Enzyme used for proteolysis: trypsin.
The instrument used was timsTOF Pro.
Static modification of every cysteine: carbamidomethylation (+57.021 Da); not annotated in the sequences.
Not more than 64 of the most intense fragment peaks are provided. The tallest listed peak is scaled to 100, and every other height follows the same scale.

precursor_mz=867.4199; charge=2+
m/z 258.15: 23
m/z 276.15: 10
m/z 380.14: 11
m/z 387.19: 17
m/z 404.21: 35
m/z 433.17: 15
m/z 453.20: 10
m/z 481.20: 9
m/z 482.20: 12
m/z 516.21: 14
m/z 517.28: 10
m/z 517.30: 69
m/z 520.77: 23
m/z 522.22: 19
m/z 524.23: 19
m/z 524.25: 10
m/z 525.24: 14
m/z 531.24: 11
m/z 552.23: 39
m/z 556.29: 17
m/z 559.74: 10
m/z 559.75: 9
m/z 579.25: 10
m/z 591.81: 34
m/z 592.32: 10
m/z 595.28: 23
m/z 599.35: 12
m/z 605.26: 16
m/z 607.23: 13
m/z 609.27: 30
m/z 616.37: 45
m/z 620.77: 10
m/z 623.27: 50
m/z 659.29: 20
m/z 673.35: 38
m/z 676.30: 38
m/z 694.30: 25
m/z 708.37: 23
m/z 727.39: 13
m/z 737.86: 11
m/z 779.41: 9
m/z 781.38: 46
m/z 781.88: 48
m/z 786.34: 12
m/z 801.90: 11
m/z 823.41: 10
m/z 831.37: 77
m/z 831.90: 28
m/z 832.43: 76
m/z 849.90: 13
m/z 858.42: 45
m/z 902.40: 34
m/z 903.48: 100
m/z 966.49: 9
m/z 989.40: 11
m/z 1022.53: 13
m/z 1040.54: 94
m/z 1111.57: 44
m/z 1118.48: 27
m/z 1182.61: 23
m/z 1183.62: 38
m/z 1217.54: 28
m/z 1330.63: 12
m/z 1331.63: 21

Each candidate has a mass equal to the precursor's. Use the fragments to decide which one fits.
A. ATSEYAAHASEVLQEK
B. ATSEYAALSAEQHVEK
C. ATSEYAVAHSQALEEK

A, which is ATSEYAAHASEVLQEK.

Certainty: 99%
Explained peaks:
mz,ion
258.15,y2-H2O
276.15,y2
380.14,int SEY
387.19,y3-NH3
404.21,y3
481.20,int TSEY
517.30,y4
520.77,y9 2+
524.23,a5
552.23,b5
556.29,y10 2+
559.74,b11 2+
591.81,y11 2+
599.35,y5-NH3
605.26,b6-H2O
609.27,b12 2+
616.37,y5
623.27,b6
673.35,y12 2+
676.30,b7-H2O
694.30,b7
727.39,y6-H2O
737.86,y13 2+
781.38,y14 2+
781.88,y14 2+ M+1
831.37,b8
831.90,y15 2+
832.43,y7
858.42,p-H2O 2+
902.40,b9
903.48,y8
1022.53,y9-H2O
1040.54,y9
1111.57,y10
1118.48,b11
1182.61,y11
1217.54,b12
1330.63,b13